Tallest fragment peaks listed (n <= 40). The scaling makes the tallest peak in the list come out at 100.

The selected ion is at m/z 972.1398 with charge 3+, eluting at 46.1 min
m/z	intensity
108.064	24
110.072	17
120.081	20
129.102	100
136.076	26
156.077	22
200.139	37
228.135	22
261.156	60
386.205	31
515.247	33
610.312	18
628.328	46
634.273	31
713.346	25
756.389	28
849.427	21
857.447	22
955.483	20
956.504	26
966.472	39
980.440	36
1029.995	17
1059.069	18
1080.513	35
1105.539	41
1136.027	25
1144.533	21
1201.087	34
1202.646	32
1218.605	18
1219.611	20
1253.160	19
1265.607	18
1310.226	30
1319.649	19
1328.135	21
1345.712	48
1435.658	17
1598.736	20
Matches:
- AGKEELQTVFDVYDDVTEKIEEDNK - probable, 90%
Calculated mass: 2913.3767 Da
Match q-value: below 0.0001
Source protein: TPR domain protein (Celly_0800, F0RCF5)
Position in protein: 171-195
Taxon: Cellulophaga lytica
Neutral mass: 2913.398 Da
Fragment annotation: 261.156 = y2 +NK | 634.273 = y5 +EED | 1105.539 = y9 | 1319.649 = y11 +DV | 386.205 = b4 | 515.247 = b5 +E | 628.328 = b6 +L | 756.389 = b7 +Q | 857.447 = b8 +T | 956.504 = b9 +V | 1218.605 = b11 +FD | 129.102 = y1-H2O | 610.312 = b6-H2O | 966.472 = prec-NH3^3+ | 120.081 = F immonium | 136.076 = Y immonium | 1219.611 = b11 isotope

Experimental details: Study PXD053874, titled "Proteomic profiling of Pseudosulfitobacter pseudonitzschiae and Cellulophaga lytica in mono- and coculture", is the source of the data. Organisms in this study: Cellulophaga lytica and Pseudosulfitobacter pseudonitzschiae. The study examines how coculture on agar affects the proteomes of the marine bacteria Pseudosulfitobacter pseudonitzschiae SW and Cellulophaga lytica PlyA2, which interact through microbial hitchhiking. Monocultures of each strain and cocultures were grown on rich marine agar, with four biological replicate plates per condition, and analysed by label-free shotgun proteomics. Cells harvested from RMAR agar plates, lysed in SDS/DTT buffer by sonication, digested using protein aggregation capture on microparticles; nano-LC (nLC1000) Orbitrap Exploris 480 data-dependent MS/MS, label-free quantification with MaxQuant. Recorded for this sample: material: cells from agar colonies; medium: RMAR agar (1.2% agar). Proteolytic enzyme: trypsin. Mass spectrometer: Orbitrap Exploris 480. Fragmentation method: HCD.